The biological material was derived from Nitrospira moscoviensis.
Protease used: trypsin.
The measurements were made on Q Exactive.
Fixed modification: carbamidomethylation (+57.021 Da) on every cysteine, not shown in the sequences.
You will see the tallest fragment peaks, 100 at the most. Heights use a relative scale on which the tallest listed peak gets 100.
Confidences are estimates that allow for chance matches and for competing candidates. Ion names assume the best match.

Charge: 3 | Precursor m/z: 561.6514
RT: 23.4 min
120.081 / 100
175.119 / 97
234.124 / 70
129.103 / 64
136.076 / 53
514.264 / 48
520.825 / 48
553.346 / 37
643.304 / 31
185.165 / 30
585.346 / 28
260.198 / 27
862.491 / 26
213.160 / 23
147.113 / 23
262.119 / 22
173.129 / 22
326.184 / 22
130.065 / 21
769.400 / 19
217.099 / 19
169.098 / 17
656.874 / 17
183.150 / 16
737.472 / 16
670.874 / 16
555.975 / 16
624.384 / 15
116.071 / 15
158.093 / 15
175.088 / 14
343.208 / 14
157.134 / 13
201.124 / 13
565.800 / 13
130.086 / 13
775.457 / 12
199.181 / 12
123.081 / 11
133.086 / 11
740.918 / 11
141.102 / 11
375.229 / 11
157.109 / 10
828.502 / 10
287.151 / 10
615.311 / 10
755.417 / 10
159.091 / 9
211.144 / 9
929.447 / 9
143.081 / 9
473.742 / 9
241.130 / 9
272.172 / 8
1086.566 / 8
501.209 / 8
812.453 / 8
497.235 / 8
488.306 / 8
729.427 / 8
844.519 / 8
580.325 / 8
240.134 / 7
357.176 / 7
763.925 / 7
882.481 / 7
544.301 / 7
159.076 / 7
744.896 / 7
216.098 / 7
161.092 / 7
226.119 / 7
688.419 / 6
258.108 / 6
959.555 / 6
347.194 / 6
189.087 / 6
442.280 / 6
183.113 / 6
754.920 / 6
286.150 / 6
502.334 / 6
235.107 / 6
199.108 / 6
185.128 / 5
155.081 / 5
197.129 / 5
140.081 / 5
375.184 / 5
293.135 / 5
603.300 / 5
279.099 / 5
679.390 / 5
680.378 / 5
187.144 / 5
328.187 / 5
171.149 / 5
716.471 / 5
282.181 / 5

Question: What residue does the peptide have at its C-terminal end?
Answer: Arginine, symbol R.

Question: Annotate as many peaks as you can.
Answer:
| m/z | ion |
|---|---|
| 120.081 | immonium F |
| 157.109 | y1-H2O |
| 158.093 | y1-NH3 |
| 175.119 | y1 |
| 282.181 | int(LAP) |
| 286.150 | b2 |
| 326.184 | y3-NH3 |
| 343.208 | y3 |
| 473.742 | b7++ |
| 497.235 | b4-NH3 |
| 514.264 | b4 |
| 520.825 | y9++ |
| 553.346 | y5 |
| 555.975 | parent-NH3+++ |
| 565.800 | b9++ |
| 585.346 | y10++ |
| 615.311 | a5 |
| 624.384 | y6 |
| 643.304 | b5 |
| 670.874 | b11++ |
| 737.472 | y7 |
| 754.920 | b13++ |
| 755.417 | y13-NH3++ |
| 763.925 | y13++ |
| 929.447 | b7-NH3 |

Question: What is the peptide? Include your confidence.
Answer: RELDEFRLAPLPAR
Confidence in the match: secure